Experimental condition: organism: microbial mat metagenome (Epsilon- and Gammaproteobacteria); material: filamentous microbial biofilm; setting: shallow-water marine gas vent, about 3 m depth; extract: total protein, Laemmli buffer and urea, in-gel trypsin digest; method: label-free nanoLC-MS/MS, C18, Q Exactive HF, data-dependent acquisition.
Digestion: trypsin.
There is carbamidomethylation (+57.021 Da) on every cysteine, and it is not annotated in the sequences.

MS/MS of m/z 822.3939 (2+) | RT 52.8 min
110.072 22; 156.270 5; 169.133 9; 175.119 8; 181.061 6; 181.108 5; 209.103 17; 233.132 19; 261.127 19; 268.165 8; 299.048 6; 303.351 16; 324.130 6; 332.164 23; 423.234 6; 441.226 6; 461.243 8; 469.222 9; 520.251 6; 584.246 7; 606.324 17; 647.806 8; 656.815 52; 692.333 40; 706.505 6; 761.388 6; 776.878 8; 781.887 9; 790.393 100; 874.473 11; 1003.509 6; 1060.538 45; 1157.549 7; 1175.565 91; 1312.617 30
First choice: M[Oxidation]IAHN[Deamidated]GEINSVTANR, 99%
Molecular formula: C66H110N22O25S | Calculated monoisotopic mass: 1642.7733 Da | Bonds covered: 9 of 14 | Observed mass: 1642.773 Da
What each peak is:
175.12 y1+
461.24 y4+
761.39 y7+
874.47 y8+
1003.51 y9+
1060.54 y10+
1175.57 y11+
1312.62 y12+
656.82 y12++
692.33 y13++
261.13 b2+
332.16 b3+
469.22 b4+
584.25 b5+
1157.55 y11-H2O+
647.81 y12-H2O++
268.17 b3-CH4SO+
520.25 b5-CH4SO+
233.13 a2+
441.23 a4+
790.39 prec-CH4SO++
181.11 int(AH-CO)
209.10 int(AH)
324.13 int(AHN[Deamidated])
110.07 H immonium